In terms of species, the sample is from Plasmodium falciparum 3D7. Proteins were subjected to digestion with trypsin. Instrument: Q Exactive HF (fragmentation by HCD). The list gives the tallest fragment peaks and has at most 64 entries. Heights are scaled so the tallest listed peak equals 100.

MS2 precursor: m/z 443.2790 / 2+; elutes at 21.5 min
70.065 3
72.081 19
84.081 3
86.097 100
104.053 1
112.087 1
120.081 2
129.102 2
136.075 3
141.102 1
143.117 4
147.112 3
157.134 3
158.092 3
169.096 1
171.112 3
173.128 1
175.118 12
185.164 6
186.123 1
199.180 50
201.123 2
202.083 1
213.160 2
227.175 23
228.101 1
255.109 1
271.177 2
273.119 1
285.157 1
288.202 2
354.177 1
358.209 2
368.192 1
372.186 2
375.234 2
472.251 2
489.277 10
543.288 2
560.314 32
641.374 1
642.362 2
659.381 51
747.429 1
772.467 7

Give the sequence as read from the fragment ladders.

The precursor at m/z 443.2790, charge 2+, has a neutral mass of 884.543 Da.

y ions, from the C-terminus, starting at water plus a proton (19.018):
y1 175.118: +156.100 = R
y2 288.202: +113.084 = L/I
y3 375.234: +87.032 = S
y4 489.277: +114.043 = N
y5 560.314: +71.037 = A
y6 659.381: +99.067 = V
y7 772.467: +113.086 = L/I
Taking the last y ion from MH+ leaves 113.08 = L/I

The matching peptide is LLVANSLR; 884.544 Da is its calculated mass. These steps cannot tell L from I.

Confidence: 99%
Annotation: 72.08 = immonium V, 86.10 = immonium L/I, 112.09 = immonium R-NH3, 143.12 = int(VA-CO), 158.09 = y1-NH3, 171.11 = int(VA), 173.13 = int(SL-CO), 175.12 = y1, 185.16 = int(LV-CO), 199.18 = a2, 201.12 = int(SL), 202.08 = int(NS), 213.16 = int(LV), 227.18 = b2, 255.11 = int(ANS-H2O), 271.18 = y2-NH3, 273.12 = int(ANS), 285.16 = int(VAN), 288.20 = y2, 358.21 = y3-NH3, 372.19 = int(VANS), 375.23 = y3, 472.25 = y4-NH3, 489.28 = y4, 543.29 = y5-NH3, 560.31 = y5, 641.37 = y6-H2O, 659.38 = y6, 772.47 = y7